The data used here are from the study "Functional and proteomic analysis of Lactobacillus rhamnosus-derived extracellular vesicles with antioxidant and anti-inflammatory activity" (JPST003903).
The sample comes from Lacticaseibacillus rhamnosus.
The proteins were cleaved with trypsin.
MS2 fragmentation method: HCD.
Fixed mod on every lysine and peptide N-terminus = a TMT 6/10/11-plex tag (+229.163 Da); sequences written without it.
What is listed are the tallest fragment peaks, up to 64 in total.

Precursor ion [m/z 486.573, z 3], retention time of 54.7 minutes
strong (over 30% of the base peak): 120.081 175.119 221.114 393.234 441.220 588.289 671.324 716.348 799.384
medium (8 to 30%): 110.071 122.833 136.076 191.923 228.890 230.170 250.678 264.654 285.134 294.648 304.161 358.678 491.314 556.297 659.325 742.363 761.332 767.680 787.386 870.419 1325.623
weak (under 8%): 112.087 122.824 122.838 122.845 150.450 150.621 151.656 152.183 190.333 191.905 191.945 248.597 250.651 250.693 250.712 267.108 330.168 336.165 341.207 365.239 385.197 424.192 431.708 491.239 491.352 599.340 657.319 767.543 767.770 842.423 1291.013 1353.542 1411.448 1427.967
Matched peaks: {"175.119": "y1 +R", "304.161": "y2 +E", "441.220": "y3 +H", "221.114": "y3++", "588.289": "y4 +F", "294.648": "y4++", "659.325": "y5 +A", "330.168": "y5++", "716.348": "y6 +G", "358.678": "y6++", "787.386": "y7 +A", "393.234": "b1 +Y", "556.297": "b2 +Y", "671.324": "b3 +D", "742.363": "b4 +A", "799.384": "b5 +G", "870.419": "b6 +A", "424.192": "y3-NH3", "365.239": "a1", "842.423": "a6", "267.108": "int. HE", "285.134": "int. FH", "110.071": "immonium H", "112.087": "immonium R-NH3", "120.081": "immonium F", "136.076": "immonium Y", "230.170": "tag ion"}
Putative peptide: YYDAGAFHER, 99%
PTMs: only the fixed ones; Monoisotopic mass: 1456.6938 Da; Taxon: Lacticaseibacillus rhamnosus; Neutral mass: 1456.697 Da; Residues whose order the peaks leave open: none